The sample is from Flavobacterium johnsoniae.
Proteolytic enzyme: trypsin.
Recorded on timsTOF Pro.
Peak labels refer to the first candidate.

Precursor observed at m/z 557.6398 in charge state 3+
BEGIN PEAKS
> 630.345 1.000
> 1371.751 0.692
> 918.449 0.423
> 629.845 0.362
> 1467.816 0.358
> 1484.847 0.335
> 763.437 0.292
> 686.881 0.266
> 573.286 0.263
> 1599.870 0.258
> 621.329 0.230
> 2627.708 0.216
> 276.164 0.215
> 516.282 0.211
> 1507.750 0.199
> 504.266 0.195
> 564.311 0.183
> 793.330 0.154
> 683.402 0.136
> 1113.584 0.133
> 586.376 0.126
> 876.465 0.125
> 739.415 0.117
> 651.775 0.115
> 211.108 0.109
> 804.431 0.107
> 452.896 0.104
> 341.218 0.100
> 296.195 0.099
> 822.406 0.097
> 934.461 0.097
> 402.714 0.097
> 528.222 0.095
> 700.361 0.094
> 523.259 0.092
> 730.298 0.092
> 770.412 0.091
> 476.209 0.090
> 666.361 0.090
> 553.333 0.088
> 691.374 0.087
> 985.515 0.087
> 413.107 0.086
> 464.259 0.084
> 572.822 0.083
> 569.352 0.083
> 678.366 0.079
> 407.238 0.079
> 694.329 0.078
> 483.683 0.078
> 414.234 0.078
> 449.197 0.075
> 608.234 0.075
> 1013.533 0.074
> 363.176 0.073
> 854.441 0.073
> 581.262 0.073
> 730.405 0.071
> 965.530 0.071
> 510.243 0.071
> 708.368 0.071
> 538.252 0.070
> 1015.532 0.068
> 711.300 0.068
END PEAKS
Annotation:
276.164: y2
804.431: y7
402.714: y7++
918.449: y8
516.282: y9++
572.822: y10++
629.845: y11++
1371.751: y12
1484.847: y13
1599.870: y14
1013.533: y9-H2O
564.311: y10-NH3++
621.329: y11-NH3++
1467.816: y13-NH3
341.218: int ILN
414.234: int DGKI
Candidate: ADILNLLNDGKIDTR
Estimated confidence: high
Mods: none; Chemical formula: C71H123N21O25; Monoisotopic mass: 1669.8999 Da; Precursor mass error: -1.4 ppm; Matched intensity: 38%; Bonds covered: 9 of 14; Protein match: Membrane associated serine protease, rhomboid family (SAMN05444388_103193, A0A1M7DN77); Location: 121-135; Protein's organism: Flavobacterium johnsoniae; Order taken from the database: D9-D13, T14-R15